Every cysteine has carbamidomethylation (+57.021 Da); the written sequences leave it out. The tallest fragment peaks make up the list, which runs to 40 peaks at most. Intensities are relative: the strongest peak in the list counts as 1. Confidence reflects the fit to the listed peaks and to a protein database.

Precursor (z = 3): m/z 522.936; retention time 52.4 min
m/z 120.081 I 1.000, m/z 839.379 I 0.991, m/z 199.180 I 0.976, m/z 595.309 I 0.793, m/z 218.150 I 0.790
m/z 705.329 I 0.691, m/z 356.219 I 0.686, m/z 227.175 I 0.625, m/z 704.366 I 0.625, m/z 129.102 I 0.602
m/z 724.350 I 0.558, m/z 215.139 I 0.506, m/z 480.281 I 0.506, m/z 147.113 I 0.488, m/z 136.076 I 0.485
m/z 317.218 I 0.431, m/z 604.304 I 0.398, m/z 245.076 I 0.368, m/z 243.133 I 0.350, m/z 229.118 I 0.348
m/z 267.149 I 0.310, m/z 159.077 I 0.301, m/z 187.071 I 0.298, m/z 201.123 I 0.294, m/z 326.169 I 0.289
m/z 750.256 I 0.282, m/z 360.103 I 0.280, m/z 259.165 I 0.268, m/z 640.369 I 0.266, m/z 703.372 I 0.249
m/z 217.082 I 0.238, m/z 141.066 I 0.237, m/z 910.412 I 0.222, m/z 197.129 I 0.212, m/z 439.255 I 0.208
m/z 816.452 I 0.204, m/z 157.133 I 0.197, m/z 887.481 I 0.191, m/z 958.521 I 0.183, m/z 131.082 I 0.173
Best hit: LIELTSADEDYVAK
Confidence in the match: 0.99
Mods: none
Intensity explained: 67%
Backbone bonds with an ion: 10 of 13
Order not shown by the fragments: L4-S6
Matched peaks:
147.11: y1
218.15: y2
317.22: y3
480.28: y4
595.31: y5
724.35: y6
839.38: y7
910.41: y8
227.18: b2
356.22: b3
129.10: y1-H2O
201.12: y2-NH3
199.18: a2
131.08: internal SA-CO
141.07: internal SA-H2O
159.08: internal SA
187.07: internal AD
197.13: internal LT-H2O
215.14: internal LT
217.08: internal DE-CO
243.13: internal IE
245.08: internal DE
360.10: internal DED
136.08: imm Y
Probably mixed in: DRFTGQLGNAAAALVGDREK (4+), giving y5 604.30, y6 703.37, b6 705.33, y7 816.45

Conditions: The sample under study is from Sordaria macrospora. The proteins were cleaved with trypsin.